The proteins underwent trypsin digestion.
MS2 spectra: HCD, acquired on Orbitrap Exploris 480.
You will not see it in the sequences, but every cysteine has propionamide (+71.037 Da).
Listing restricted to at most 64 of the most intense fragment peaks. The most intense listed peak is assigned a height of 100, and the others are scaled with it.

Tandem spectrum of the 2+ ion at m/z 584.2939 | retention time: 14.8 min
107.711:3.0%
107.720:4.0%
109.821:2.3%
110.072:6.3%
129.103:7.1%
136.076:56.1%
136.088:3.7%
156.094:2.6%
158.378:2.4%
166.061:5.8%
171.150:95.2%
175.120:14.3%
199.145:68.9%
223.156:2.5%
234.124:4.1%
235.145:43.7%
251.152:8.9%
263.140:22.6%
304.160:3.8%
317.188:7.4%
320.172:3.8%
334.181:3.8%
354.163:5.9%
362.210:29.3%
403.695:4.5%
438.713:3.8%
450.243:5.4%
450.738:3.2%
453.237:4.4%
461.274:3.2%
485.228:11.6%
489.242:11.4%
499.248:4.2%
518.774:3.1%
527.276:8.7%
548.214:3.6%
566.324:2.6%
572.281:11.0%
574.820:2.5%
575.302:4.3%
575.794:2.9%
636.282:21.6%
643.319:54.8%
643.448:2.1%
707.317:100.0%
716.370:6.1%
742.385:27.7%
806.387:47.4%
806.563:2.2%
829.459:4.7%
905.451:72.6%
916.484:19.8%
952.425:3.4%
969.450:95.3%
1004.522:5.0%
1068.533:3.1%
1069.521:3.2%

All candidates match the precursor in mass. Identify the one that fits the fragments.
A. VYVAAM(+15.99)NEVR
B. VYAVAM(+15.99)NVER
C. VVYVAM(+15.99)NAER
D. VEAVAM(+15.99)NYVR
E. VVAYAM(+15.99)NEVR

It's C: VVYVAM(+15.99)NAER. b and y ions with a match: 8 for A, 7 for B, 14 for C, 2 for D and 5 for E.

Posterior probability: 0.90
Assignments: 136.076 immonium Y; 171.150 a2; 175.120 y1; 199.145 b2; 235.145 VY-CO internal; 263.140 VY internal; 304.160 y2; 334.181 YVA internal; 354.163 y6²⁺; 362.210 b3; 403.695 y7²⁺; 461.274 b4; 485.228 y8²⁺; 489.242 y4; 572.281 y5-CH4SO; 636.282 y5; 643.319 y6-CH4SO; 707.317 y6; 742.385 y7-CH4SO; 806.387 y7; 905.451 y8-CH4SO; 952.425 y8-NH3; 969.450 y8; 1004.522 y9-CH4SO; 1068.533 y9